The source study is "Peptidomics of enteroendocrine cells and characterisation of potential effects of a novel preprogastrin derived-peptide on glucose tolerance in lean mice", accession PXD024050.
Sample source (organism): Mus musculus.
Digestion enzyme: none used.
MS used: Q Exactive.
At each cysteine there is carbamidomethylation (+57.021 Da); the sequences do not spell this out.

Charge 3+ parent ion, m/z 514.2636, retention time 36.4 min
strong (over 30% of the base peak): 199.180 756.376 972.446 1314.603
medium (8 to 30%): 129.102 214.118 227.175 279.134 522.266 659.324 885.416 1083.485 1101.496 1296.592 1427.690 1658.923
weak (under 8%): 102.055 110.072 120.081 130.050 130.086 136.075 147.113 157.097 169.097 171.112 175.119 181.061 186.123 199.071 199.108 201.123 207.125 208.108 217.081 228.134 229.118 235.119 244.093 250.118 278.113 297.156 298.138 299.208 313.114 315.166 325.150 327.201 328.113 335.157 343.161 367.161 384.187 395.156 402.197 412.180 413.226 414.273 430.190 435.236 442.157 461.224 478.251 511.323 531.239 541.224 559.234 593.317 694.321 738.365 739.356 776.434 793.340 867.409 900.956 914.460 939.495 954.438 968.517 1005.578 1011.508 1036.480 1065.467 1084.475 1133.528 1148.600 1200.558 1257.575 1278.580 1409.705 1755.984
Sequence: IIGGVESEPHSRPY (firm, 99%)
Modifications: none
Molecular formula: C68H105N19O22
Calculated mass: 1539.7682 Da
Explained intensity: 79%
Cleavages seen: 12 of 13
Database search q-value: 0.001
Stretches of unproven order: P13-Y14
Peak identities: 102.055 (Imm-E) | 110.072 (Imm-H) | 129.102 (internal GV-CO) | 136.075 (Imm-Y) | 157.097 (internal GV) | 171.112 (internal IG) | 199.071 (internal ES-H2O) | 199.180 (a2) | 201.123 (internal VE-CO) | 207.125 (internal PH-CO) | 214.118 (internal GGV) | 217.081 (internal ES) | 227.175 (b2) | 228.134 (internal IGG) | 229.118 (internal VE) | 235.119 (internal PH) | 279.134 (y2) | 327.201 (internal IGGV) | 343.161 (internal GGVE) | 435.236 (y3) | 478.251 (internal PHSR) | 522.266 (y4) | 659.324 (y5) | 738.365 (y6-H2O) | 739.356 (y6-NH3) | 756.376 (y6) | 867.409 (y7-H2O) | 885.416 (y7) | 954.438 (y8-H2O) | 972.446 (y8) | 1083.485 (y9-H2O) | 1084.475 (y9-NH3) | 1101.496 (y9) | 1200.558 (y10) | 1257.575 (y11) | 1296.592 (y12-H2O) | 1314.603 (y12) | 1427.690 (y13)